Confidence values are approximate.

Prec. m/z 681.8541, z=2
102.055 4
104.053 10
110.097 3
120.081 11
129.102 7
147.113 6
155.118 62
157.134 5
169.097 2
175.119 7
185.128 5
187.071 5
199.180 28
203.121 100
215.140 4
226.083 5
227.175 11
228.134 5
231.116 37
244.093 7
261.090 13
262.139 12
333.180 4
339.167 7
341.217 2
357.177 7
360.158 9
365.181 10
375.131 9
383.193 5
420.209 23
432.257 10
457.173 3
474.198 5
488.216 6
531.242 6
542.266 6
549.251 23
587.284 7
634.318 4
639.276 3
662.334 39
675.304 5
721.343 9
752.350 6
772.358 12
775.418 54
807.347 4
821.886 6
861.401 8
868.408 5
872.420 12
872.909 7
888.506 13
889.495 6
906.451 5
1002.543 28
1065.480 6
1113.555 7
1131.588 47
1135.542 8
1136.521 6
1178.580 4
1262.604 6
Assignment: VMENLLLESADK with an M+1 precursor
Confidence: 0.90
Modifications: none | Molecular formula: C58H100N14O21S | Measured neutral mass: 1361.694 Da (M+1 peak)
Fragment matches: {"a2": 203.121, "y7": 775.418, "y10": 1131.588, "y6": 662.334, "b2": 231.116, "int(LL-CO)": 199.180, "y9": 1002.543, "y4": 420.209, "y5": 549.251, "int(ME)": 261.090, "y8": 888.506, "y2": 262.139, "int(LL)": 227.175, "immonium M": 104.053, "int(MEN)": 375.131, "b3": 360.158, "int(ENL)": 357.177, "int(EN)": 244.093, "y1-H2O": 129.102, "b5": 587.284, "int(ENL-H2O)": 339.167, "y5-H2O": 531.242, "y1": 147.113, "int(MENL)": 488.216, "int(AD)": 187.071, "int(NL)": 228.134, "b4": 474.198, "int(EN-H2O)": 226.083, "immonium E": 102.055, "y3": 333.180, "b4-NH3": 457.173, "int(NLL)": 341.217}

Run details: Organism of origin: Escherichia coli. Recorded for this sample: strain: K-12; material: cell pellet; medium: M9 minimal medium with glucose. Digestion enzyme: trypsin. The mass spectrometer used was Q Exactive Plus, with HCD as the fragmentation method.